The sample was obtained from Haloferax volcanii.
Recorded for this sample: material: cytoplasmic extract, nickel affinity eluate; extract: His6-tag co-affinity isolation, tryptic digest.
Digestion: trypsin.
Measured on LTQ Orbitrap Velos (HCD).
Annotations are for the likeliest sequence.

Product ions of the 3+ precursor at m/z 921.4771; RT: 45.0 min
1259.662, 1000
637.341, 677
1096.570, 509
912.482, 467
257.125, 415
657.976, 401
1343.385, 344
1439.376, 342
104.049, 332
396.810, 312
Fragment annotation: y5 (637.34); y7 (912.48); y9 (1096.57); y10 (1259.66); int GGAA (257.13)
ID: ASLDAETAYVIGGAAIYALFQPHLDR
Conf.: low
Neutral mass: 2761.409 Da